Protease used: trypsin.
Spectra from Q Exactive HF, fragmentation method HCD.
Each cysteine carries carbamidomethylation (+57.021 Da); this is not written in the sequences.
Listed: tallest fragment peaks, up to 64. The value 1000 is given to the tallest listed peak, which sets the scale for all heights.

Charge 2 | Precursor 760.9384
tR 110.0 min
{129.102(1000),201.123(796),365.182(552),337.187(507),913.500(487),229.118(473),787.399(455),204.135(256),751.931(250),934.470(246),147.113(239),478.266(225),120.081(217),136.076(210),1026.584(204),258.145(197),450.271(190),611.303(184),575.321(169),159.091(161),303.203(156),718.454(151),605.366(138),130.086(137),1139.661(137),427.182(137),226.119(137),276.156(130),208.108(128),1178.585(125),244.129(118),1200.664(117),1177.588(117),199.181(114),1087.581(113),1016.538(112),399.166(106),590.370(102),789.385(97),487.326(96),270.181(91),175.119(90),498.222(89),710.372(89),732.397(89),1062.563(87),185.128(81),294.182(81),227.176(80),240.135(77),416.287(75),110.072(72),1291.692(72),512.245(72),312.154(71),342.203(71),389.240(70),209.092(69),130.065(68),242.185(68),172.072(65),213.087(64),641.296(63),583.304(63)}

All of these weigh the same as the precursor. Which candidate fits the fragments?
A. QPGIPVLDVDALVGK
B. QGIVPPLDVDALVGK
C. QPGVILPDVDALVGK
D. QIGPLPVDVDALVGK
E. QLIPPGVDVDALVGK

QPGVILPDVDALVGK, option C.

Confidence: confident
Identified fragments: y1-H2O (129.10), y1-NH3 (130.09), y1 (147.11), y2 (204.14), b2-H2O (208.11), b2-NH3 (209.09), b2 (226.12), int GVI (270.18), y3 (303.20), int PDV (312.15), b4-NH3 (365.18), y4 (416.29), int PDVD (427.18), b5-NH3 (478.27), y5 (487.33), int PDVDA (498.22), b6-H2O (590.37), int PDVDAL (611.30), precursor-H2O++ (751.93), y9 (913.50), b10-H2O (1016.54), y10 (1026.58), b11-H2O (1087.58), y11 (1139.66), b12-H2O (1200.66)